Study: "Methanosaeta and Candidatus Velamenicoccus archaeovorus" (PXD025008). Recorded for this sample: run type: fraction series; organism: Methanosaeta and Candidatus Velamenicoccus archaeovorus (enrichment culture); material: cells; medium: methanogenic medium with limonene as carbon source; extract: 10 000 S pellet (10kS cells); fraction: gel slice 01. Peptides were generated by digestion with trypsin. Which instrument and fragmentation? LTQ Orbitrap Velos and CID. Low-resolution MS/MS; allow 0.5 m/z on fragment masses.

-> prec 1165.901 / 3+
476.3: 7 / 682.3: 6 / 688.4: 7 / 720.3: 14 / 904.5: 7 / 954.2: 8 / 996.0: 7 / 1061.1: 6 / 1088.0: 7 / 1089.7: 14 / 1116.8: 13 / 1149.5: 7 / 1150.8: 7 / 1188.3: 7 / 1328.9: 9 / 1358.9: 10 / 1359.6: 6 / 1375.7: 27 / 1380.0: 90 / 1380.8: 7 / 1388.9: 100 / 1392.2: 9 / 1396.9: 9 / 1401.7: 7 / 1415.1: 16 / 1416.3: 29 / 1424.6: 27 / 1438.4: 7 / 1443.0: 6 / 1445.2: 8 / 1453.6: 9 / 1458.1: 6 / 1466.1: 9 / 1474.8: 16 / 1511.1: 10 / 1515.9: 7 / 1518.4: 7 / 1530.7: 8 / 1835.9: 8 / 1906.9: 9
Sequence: SFITVTAPN(+0.98)GGETINSGSTATITWNAQAIDGNTGK (0.55)
Ions assigned: 476.3 is y5, 1375.7 is y13, 688.4 is y13 2+, 1388.9 is y28 2+, 1424.6 is y29 2+, 1474.8 is y30 2+, 720.3 is b7, 1835.9 is b19, 1906.9 is b20, 1061.1 is b22 2+, 1396.9 is b28 2+, 1453.6 is b29 2+, 1511.1 is b30 2+, 1415.1 is y29-H2O 2+, 904.5 is a9, 1380.0 is y28-H2O 2+ or y28-NH3 2+, 1466.1 is y30-H2O 2+ or y30-NH3 2+